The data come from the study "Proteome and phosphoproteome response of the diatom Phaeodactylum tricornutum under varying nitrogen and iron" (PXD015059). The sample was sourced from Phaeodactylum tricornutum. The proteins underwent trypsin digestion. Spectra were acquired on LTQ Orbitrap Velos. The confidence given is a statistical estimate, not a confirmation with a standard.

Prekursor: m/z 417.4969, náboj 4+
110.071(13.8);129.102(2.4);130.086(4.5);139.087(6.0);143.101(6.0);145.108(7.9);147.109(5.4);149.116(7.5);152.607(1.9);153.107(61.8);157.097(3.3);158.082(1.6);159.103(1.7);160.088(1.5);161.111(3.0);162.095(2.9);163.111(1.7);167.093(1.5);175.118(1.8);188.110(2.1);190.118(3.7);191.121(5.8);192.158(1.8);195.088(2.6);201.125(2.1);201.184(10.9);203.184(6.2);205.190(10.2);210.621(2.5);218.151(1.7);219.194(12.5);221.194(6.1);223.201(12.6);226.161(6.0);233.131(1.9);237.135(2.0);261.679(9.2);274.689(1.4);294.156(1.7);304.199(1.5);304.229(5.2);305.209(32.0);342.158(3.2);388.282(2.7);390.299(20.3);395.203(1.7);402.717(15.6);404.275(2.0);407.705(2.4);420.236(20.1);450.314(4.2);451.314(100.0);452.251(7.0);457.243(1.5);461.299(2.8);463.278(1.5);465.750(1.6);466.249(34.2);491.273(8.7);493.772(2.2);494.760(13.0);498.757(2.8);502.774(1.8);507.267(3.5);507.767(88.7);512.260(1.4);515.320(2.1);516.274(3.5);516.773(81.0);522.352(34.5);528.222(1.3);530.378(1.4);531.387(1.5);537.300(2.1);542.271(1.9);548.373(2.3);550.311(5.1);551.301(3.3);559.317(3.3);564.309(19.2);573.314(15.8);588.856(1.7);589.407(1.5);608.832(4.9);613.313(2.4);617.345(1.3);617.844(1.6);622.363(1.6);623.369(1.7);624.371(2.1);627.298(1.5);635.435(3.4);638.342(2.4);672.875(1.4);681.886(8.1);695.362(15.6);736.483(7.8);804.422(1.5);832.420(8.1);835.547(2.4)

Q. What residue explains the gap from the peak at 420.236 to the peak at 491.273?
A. The spacing of 71.037 matches alanine (A), whose residue mass is 71.037.

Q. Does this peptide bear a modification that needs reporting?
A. Yes: an iTRAQ 8-plex tag on the N-terminus and an iTRAQ 8-plex tag on K10.

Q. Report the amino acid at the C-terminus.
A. It is lysine (K).

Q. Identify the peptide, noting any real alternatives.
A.
1) [iTRAQ8plex]-DAFGHVTLAK[iTRAQ8plex] (confidence 99%)

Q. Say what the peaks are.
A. immonium H at 110.07, int. GH-CO at 167.09, int. GH at 195.09, y(1)++ at 226.16, int. HV at 237.14, y(2)++ at 261.68, int. GHV at 294.16, intact tag at 305.21, int. GHVT at 395.20, b(5)-H2O++ at 407.71, b(1) at 420.24, y(1) at 451.31, b(6)-H2O++ at 457.24, a(2) at 463.28, b(6)++ at 466.25, b(2) at 491.27, b(7)-H2O++ at 507.77, y(7)++ at 515.32, b(7)++ at 516.77, y(2) at 522.35, b(8)-H2O++ at 564.31, b(8)++ at 573.31, y(8)++ at 588.86, b(9)++ at 608.83, y(9)++ at 624.37, y(3) at 635.44, b(3) at 638.34, b(4) at 695.36, y(4) at 736.48, a(5) at 804.42, b(5) at 832.42, y(5) at 835.55